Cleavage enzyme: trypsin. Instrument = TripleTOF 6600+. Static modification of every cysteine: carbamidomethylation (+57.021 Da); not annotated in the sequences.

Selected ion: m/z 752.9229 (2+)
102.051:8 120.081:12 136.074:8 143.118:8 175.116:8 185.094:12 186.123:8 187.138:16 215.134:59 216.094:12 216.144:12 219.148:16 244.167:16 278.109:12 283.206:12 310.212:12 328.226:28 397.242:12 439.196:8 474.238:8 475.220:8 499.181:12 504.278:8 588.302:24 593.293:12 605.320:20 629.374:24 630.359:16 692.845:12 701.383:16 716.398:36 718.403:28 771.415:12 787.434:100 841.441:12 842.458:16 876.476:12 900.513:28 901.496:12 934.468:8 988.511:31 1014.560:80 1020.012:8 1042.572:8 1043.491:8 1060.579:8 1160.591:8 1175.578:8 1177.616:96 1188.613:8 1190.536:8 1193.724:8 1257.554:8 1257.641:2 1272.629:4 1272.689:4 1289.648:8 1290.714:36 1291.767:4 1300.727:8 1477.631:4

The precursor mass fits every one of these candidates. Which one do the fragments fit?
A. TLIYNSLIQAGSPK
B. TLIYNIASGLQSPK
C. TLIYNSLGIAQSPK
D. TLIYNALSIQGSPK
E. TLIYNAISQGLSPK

The answer is B.

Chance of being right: 99%
Fragment ions:
m/z 136.074: Imm-Y
m/z 185.094: internal SP
m/z 244.167: y2
m/z 310.212: b3-H2O
m/z 328.226: b3
m/z 588.302: b5-NH3
m/z 605.320: b5
m/z 629.374: y6
m/z 701.383: b6-NH3
m/z 716.398: y7
m/z 718.403: b6
m/z 787.434: y8
m/z 876.476: b8
m/z 900.513: y9
m/z 1014.560: y10
m/z 1160.591: y11-NH3
m/z 1177.616: y11
m/z 1272.689: y12-H2O
m/z 1290.714: y12